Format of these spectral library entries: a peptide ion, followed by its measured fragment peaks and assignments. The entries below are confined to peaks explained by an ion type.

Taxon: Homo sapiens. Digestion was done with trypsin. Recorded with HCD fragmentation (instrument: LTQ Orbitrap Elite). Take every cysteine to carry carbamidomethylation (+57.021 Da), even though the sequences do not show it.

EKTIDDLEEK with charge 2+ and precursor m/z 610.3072
129.102 100 y1-H2O
130.086 8 y1-NH3
147.113 11 y1
187.143 8 internal TI-CO
197.128 2 internal TI-H2O
215.139 4 internal TI
240.134 50 b2-H2O
243.134 3 internal LE
258.145 26 b2
259.092 2 internal EE
276.155 14 y2
341.181 10 b3-H2O
344.144 5 internal IDD
359.194 6 b3
387.186 9 y3-H2O
405.199 7 y3
445.192 4 internal TIDD
454.262 3 b4-H2O
473.186 4 internal DDLE
518.282 13 y4
545.785 8 y9²⁺
569.292 3 b5-H2O
587.306 3 b5
601.300 21 precursor-H2O²⁺
633.307 15 y5
684.316 4 b6-H2O
748.335 37 y6
797.403 2 b7-H2O
861.419 21 y7
926.442 3 b8-H2O
944.457 9 b8
962.467 57 y8
Certainty: 0.99

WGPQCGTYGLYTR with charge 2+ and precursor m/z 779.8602
127.086 10 internal GP-CO
136.075 10 Imm-Y
155.081 7 internal GP
159.077 5 internal GT
159.091 39 Imm-W
175.118 23 y1
198.124 9 internal PQ-CO
226.119 35 internal PQ
244.106 6 b2
276.166 9 y2
283.141 23 internal GPQ
341.161 5 b3
386.149 7 internal PQC
439.227 11 y3
452.191 9 b4-NH3
469.215 6 b4
552.313 5 y4
600.769 11 y10-H2O²⁺
609.332 31 y5
649.307 8 y11-H2O²⁺
649.793 13 y11-NH3²⁺
658.305 47 y11²⁺
686.814 13 y12²⁺
771.346 6 precursor-NH3²⁺
772.398 26 y6
873.440 15 y7
930.469 69 y8
1073.479 5 y9-NH3
1090.498 100 y9
1200.532 7 y10-H2O
1201.518 21 y10-NH3
1218.553 33 y10
1315.615 16 y11
1372.630 36 y12
Certainty: 0.99

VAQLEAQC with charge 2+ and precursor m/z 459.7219
133.043 28 Imm-C(cam)
143.117 15 a2
171.113 19 b2
179.048 100 y1
289.096 13 y2-H2O
290.080 48 y2-NH3
299.171 36 b3
307.105 6 y2
313.186 4 internal AQL
314.169 7 internal LEA
353.181 4 internal QLE-H2O
361.116 8 y3-NH3
371.191 8 internal QLE
378.144 5 y3
412.253 9 b4
541.298 9 b5
612.334 4 b6
Certainty: 0.99